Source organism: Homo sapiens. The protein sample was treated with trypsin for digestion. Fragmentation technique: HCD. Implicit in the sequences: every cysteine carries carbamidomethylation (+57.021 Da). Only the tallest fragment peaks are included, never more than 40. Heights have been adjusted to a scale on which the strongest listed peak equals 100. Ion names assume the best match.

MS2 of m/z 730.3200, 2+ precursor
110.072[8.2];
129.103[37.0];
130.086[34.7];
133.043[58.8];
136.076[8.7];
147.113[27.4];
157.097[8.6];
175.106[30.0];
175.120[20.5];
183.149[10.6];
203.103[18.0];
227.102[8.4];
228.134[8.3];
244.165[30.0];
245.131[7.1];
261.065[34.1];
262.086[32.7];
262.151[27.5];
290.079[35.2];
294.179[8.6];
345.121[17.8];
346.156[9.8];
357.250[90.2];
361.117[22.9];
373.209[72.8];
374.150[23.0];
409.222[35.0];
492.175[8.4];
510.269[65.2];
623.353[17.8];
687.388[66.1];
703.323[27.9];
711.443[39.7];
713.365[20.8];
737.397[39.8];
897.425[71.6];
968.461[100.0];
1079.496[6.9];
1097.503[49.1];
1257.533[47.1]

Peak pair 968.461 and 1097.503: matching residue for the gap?
Observed 129.042, residue mass 129.043, matched to glutamate (E).

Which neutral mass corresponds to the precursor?
1458.625 Da, which is the difference m/z − 1.00728 multiplied by 2.

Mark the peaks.
y(1): 175.120
y(2): 262.151
y(3): 409.222
y(4): 510.269
y(5): 623.353
y(6): 737.397
y(7): 897.425
y(8): 968.461
y(9): 1097.503
y(10): 1257.533
b(2): 203.103
b(4): 492.175
y(9)-H2O: 1079.496
b(3)-H2O: 345.121
a(2): 175.106
internal NI: 228.134
internal TC: 262.086
internal CE: 290.079
internal CEA: 361.117
C(cam) immonium: 133.043

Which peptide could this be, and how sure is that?
1) TTCEACNITFSR: 0.99

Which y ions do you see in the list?
y1, y2, y3, y4, y5, y6, y7, y8, y9 and y10.

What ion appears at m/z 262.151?
Ion: y(2). m/z: 262.151. Corresponds to the last 2 residues (SR), charge 1+.

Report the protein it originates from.
Zinc finger protein ZFPM2 (ZFPM2, Q8WW38), residues 687 to 698.

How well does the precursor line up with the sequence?
m/z (calc) = 730.3189; error = +1.6 ppm.